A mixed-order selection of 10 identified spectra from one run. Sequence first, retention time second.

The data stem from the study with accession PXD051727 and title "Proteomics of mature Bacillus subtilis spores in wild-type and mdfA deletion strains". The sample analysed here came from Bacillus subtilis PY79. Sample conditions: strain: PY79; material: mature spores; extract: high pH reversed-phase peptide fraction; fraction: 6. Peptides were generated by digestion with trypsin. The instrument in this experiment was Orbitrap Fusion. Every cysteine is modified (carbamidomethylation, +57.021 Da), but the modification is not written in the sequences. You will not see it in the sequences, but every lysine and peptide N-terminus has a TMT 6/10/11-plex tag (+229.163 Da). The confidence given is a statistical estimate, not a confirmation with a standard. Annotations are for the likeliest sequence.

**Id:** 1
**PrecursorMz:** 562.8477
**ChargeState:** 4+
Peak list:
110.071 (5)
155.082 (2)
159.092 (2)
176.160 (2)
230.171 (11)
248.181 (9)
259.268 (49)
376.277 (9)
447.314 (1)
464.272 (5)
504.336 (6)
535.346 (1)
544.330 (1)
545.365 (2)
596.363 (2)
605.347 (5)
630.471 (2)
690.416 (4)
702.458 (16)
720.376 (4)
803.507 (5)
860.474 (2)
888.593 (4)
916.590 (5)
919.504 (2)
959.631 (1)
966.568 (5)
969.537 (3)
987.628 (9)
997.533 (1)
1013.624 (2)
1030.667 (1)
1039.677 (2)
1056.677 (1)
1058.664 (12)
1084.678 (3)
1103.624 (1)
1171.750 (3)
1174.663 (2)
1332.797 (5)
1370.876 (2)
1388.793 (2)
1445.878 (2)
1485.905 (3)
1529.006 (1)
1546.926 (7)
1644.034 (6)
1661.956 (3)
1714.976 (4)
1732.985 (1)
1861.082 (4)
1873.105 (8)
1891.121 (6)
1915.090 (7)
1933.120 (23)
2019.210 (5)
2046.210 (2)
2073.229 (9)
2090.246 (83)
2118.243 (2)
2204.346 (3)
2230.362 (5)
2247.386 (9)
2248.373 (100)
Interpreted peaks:
m/z 376.28: y1
m/z 605.35: y3
m/z 720.38: y4
m/z 1332.80: y8
m/z 1445.88: y9
m/z 1546.93: y10
m/z 1661.96: y11
m/z 702.46: b2
m/z 803.51: b3
m/z 916.59: b4
m/z 987.63: b5
m/z 1058.66: b6
m/z 1171.75: b7
m/z 1529.01: b8
m/z 1644.03: b9
m/z 1873.11: b11
m/z 888.59: a4
m/z 959.63: a5
m/z 1030.67: a6
m/z 2248.37: precursor
m/z 230.17: whole tag
Sequences that fit: {"KDTLAAIKDNDK": "firm, 99%"}
Eluted at 50.9 min

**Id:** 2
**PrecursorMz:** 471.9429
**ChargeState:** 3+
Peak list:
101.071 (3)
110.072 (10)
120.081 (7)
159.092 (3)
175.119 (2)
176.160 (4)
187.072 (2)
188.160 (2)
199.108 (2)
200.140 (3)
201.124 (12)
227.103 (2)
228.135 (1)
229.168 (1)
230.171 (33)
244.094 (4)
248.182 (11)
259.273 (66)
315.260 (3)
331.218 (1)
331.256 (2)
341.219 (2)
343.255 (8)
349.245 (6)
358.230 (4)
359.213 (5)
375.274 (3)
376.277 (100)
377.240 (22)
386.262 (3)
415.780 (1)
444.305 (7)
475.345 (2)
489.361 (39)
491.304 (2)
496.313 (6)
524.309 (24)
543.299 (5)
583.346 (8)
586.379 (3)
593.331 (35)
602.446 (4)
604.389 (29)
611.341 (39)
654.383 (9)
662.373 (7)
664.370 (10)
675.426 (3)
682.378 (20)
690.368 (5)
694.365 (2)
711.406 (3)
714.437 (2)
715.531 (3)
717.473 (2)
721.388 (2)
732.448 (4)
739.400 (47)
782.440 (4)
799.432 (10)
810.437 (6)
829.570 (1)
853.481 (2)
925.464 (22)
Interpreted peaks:
m/z 376.28: y1
m/z 489.36: y2
m/z 604.39: y3
m/z 675.43: y4
m/z 732.45: y5
m/z 377.24: b1
m/z 524.31: b2
m/z 611.34: b3
m/z 682.38: b4
m/z 739.40: b5
m/z 810.44: b6
m/z 925.46: b7
m/z 586.38: y3-H2O
m/z 714.44: y5-H2O
m/z 593.33: b3-H2O
m/z 664.37: b4-H2O
m/z 721.39: b5-H2O
m/z 349.25: a1
m/z 496.31: a2
m/z 583.35: a3
m/z 654.38: a4
m/z 711.41: a5
m/z 782.44: a6
m/z 187.07: AD internal
m/z 244.09: GAD internal
m/z 120.08: imm F
m/z 230.17: whole tag
Sequences that fit: {"FFSAGADIK": "firm, 99%"}
Eluted at 66.1 min

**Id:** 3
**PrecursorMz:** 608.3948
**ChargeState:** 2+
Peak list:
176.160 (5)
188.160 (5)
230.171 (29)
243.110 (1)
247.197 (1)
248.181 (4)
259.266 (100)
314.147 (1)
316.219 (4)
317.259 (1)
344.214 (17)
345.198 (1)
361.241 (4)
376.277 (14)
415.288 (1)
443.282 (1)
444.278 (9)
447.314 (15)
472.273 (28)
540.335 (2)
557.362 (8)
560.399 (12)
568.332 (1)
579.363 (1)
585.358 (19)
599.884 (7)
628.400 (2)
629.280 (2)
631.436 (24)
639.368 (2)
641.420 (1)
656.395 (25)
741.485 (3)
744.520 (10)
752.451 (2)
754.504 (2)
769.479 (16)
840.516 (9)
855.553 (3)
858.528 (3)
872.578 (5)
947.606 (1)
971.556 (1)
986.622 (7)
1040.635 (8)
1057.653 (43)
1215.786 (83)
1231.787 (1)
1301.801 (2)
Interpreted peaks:
m/z 376.28: y1
m/z 447.31: y2
m/z 560.40: y3
m/z 631.44: y4
m/z 316.22: y4 2+
m/z 744.52: y5
m/z 872.58: y6
m/z 344.21: b1
m/z 472.27: b2
m/z 585.36: b3
m/z 656.40: b4
m/z 769.48: b5
m/z 840.52: b6
m/z 855.55: y6-NH3
m/z 568.33: b3-NH3
m/z 639.37: b4-NH3
m/z 752.45: b5-NH3
m/z 444.28: a2
m/z 557.36: a3
m/z 628.40: a4
m/z 741.49: a5
m/z 599.88: precursor-NH3 2+
m/z 1215.79: precursor
m/z 230.17: whole tag
Sequences that fit: {"NQIALAK": "firm, 99%"}
Eluted at 42.3 min

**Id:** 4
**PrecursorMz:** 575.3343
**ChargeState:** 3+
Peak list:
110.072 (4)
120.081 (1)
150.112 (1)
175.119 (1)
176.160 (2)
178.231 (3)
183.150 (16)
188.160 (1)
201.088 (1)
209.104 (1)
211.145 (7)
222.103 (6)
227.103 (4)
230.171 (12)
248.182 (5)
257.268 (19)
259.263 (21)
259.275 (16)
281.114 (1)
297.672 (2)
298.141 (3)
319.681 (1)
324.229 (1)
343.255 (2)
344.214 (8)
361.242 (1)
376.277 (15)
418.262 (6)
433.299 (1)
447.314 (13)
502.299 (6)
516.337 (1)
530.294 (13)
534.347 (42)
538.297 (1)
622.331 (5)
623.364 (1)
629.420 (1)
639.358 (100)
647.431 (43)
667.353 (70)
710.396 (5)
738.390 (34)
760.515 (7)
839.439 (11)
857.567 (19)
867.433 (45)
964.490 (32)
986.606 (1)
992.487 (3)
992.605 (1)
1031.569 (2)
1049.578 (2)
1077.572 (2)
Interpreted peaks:
m/z 376.28: y1
m/z 447.31: y2
m/z 534.35: y3
m/z 647.43: y4
m/z 760.52: y5
m/z 857.57: y6
m/z 986.61: y7
m/z 344.21: b1
m/z 530.29: b2
m/z 667.35: b3
m/z 738.39: b4
m/z 867.43: b5
m/z 964.49: b6
m/z 1077.57: b7
m/z 516.34: y3-H2O
m/z 629.42: y4-H2O
m/z 502.30: a2
m/z 710.40: a4
m/z 839.44: a5
m/z 1049.58: a7
m/z 183.15: PI-CO internal
m/z 201.09: AE internal
m/z 209.10: HA internal
m/z 211.15: PI internal
m/z 227.10: EP internal
m/z 298.14: AEP internal
m/z 324.23: PIL internal
m/z 110.07: imm H
m/z 230.17: whole tag
Sequences that fit: {"NWHAEPILSAK": "firm, 99%"}
Eluted at 55.9 min

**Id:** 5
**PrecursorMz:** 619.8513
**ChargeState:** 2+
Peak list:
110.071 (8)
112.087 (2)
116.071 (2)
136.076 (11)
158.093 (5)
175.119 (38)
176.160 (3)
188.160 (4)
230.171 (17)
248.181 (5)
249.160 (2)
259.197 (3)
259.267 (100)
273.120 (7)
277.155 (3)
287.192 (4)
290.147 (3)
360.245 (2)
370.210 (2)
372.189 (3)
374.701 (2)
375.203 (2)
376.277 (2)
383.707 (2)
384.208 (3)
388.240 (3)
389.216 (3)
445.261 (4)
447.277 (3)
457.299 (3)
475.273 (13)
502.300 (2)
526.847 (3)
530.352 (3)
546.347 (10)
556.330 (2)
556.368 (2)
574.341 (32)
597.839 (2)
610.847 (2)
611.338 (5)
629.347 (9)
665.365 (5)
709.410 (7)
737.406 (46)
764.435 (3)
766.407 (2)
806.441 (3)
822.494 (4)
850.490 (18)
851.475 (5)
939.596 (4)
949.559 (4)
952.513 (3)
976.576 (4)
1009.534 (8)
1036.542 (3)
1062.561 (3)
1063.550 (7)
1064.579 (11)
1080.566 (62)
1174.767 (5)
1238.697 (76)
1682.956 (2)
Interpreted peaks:
m/z 175.12: y1
m/z 290.15: y2
m/z 389.22: y3
m/z 502.30: y4
m/z 665.37: y5
m/z 764.44: y6
m/z 952.51: y8
m/z 287.19: b1
m/z 388.24: b2
m/z 475.27: b3
m/z 574.34: b4
m/z 737.41: b5
m/z 850.49: b6
m/z 949.56: b7
m/z 1064.58: b8
m/z 158.09: y1-NH3
m/z 273.12: y2-NH3
m/z 372.19: y3-NH3
m/z 556.33: b4-H2O
m/z 259.20: a1
m/z 360.25: a2
m/z 447.28: a3
m/z 546.35: a4
m/z 709.41: a5
m/z 822.49: a6
m/z 610.85: precursor-H2O 2+
m/z 611.34: precursor-NH3 2+
m/z 1238.70: precursor
m/z 112.09: imm R-NH3
m/z 136.08: imm Y
m/z 230.17: whole tag
Sequences that fit: {"GTSVYLVDR": "firm, 99%"}
Eluted at 41.8 min

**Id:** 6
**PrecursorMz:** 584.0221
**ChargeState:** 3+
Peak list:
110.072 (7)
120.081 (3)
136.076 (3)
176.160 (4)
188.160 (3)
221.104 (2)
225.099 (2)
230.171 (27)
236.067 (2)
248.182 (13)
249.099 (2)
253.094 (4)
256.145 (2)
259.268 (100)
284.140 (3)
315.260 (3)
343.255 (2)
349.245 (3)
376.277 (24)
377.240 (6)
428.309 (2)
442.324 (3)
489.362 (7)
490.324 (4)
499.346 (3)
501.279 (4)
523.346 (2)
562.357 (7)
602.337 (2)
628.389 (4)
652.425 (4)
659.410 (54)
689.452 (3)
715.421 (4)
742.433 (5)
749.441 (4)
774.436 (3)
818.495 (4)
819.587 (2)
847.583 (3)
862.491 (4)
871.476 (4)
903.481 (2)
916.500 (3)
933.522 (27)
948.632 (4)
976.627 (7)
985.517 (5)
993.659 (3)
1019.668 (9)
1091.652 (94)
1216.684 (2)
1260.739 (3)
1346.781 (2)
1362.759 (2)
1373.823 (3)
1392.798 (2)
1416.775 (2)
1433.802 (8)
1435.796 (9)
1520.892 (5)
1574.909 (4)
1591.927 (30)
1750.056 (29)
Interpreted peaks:
m/z 376.28: y1
m/z 562.36: y2
m/z 659.41: y3
m/z 774.44: y4
m/z 903.48: y5
m/z 1260.74: y6
m/z 1373.82: y7
m/z 377.24: b1
m/z 490.32: b2
m/z 847.58: b3
m/z 976.63: b4
m/z 1091.65: b5
m/z 349.25: a1
m/z 819.59: a3
m/z 948.63: a4
m/z 1750.06: precursor
m/z 602.34: KED internal
m/z 715.42: LKED internal
m/z 120.08: imm F
m/z 230.17: whole tag
Sequences that fit: {"FLKEDPWK": "firm, 99%"}
Eluted at 66.8 min

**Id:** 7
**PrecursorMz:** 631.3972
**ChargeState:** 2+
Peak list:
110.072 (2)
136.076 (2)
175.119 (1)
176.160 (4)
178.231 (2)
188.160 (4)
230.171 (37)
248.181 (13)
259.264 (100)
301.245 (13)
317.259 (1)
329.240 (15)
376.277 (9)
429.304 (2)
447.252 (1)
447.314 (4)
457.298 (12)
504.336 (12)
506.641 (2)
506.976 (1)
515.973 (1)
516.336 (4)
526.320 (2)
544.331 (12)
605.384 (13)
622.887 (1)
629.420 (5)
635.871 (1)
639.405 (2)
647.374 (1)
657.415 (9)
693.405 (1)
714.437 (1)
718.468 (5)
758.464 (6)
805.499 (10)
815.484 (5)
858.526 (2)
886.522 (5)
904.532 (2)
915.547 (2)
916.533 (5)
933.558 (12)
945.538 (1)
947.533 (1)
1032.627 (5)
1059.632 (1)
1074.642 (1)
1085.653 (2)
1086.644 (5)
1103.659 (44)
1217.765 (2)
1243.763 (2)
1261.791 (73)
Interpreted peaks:
m/z 376.28: y1
m/z 447.31: y2
m/z 504.34: y3
m/z 605.38: y4
m/z 718.47: y5
m/z 805.50: y6
m/z 933.56: y7
m/z 329.24: b1
m/z 457.30: b2
m/z 544.33: b3
m/z 657.42: b4
m/z 758.46: b5
m/z 815.48: b6
m/z 886.52: b7
m/z 915.55: y7-H2O
m/z 916.53: y7-NH3
m/z 526.32: b3-H2O
m/z 639.41: b4-H2O
m/z 301.25: a1
m/z 429.30: a2
m/z 516.34: a3
m/z 629.42: a4
m/z 858.53: a7
m/z 622.89: precursor-NH3 2+
m/z 1261.79: precursor
m/z 230.17: whole tag
Sequences that fit: {"VQSLTGAK": "firm, 99%"}
Eluted at 41.6 min

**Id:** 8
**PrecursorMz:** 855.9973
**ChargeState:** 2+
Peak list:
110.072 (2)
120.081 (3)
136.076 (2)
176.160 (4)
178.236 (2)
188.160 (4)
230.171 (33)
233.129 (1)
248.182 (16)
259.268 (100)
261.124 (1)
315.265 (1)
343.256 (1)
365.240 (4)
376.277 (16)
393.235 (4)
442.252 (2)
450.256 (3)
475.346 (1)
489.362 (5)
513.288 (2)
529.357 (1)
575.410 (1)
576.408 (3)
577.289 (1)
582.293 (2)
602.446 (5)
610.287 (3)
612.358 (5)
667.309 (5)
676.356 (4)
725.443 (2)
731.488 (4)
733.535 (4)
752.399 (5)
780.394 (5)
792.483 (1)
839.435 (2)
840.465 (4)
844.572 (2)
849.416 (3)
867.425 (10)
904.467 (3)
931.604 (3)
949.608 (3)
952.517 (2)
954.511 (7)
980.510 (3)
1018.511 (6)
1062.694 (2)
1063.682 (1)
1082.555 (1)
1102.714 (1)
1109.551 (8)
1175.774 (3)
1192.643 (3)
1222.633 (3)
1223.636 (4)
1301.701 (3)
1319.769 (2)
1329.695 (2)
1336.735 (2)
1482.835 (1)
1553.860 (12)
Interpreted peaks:
m/z 376.28: y1
m/z 489.36: y2
m/z 602.45: y3
m/z 731.49: y4
m/z 844.57: y5
m/z 931.60: y6
m/z 393.24: b1
m/z 450.26: b2
m/z 610.29: b3
m/z 667.31: b4
m/z 780.39: b5
m/z 867.43: b6
m/z 980.51: b7
m/z 1109.55: b8
m/z 1222.63: b9
m/z 849.42: b6-H2O
m/z 365.24: a1
m/z 582.29: a3
m/z 752.40: a5
m/z 839.44: a6
m/z 952.52: a7
m/z 136.08: imm Y
m/z 230.17: whole tag
m/z 1223.64: b9 isotope
Sequences that fit: {"YGCGLSIELLK": "firm, 99%"}
Another precursor seems to contribute: M(+15.99)EAVLDNPYILITDKK, 3+, precursor 856.16. Ions: b3 577.29, b4 676.36, y2 733.54, b6 904.47, y4 949.61, b7 1018.51, y5 1062.69, y6 1175.77
Eluted at 82.9 min

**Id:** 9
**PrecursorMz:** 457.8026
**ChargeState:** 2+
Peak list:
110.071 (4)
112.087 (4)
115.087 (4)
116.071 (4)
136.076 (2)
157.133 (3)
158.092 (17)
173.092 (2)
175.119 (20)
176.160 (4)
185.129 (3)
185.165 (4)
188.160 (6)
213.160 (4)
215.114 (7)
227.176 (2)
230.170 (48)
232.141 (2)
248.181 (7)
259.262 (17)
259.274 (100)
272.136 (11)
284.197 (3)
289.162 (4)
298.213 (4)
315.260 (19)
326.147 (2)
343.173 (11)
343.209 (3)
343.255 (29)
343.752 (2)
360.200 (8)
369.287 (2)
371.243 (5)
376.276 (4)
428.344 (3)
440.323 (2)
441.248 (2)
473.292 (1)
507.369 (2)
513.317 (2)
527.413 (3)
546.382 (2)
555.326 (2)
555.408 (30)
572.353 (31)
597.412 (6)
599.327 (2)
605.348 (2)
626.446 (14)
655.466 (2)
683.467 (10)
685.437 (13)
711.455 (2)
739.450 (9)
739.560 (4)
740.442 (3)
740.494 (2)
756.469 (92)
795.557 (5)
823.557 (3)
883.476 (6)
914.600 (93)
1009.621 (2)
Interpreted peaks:
m/z 175.12: y1
m/z 232.14: y2
m/z 289.16: y3
m/z 360.20: y4
m/z 572.35: y6
m/z 343.26: b1
m/z 555.41: b3
m/z 626.45: b4
m/z 683.47: b5
m/z 740.49: b6
m/z 158.09: y1-NH3
m/z 215.11: y2-NH3
m/z 272.14: y3-NH3
m/z 343.17: y4-NH3
m/z 555.33: y6-NH3
m/z 315.26: a1
m/z 428.34: a2
m/z 527.41: a3
m/z 914.60: precursor
m/z 284.20: IVA internal
m/z 112.09: imm R-NH3
m/z 230.17: whole tag
Sequences that fit: {"IIVAGGR": "firm, 98%"}
Eluted at 36.6 min

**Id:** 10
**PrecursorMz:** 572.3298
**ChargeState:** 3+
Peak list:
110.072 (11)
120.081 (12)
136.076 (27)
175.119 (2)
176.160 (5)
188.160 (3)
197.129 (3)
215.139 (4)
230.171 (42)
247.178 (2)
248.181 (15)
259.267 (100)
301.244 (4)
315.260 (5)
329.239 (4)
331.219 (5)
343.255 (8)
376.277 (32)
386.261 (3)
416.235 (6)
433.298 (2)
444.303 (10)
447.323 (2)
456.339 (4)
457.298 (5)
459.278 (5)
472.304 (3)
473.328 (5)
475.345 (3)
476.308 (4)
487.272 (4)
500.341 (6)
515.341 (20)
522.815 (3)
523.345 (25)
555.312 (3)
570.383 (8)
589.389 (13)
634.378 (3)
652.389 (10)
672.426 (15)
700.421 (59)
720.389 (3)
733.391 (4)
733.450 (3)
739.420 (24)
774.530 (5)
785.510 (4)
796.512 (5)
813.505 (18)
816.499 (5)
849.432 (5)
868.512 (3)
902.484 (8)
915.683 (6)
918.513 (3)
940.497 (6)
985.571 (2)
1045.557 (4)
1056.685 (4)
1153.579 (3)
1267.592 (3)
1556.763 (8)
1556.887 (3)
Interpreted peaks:
m/z 376.28: y1
m/z 523.35: y2
m/z 652.39: y3
m/z 739.42: y4
m/z 902.48: y5
m/z 331.22: b1
m/z 444.30: b2
m/z 515.34: b3
m/z 700.42: b5
m/z 813.51: b6
m/z 634.38: y3-H2O
m/z 672.43: a5
m/z 785.51: a6
m/z 120.08: imm F
m/z 136.08: imm Y
m/z 230.17: whole tag
Sequences that fit: {"TLAGQLYSEFK": "firm, 99%"}
Eluted at 77.9 min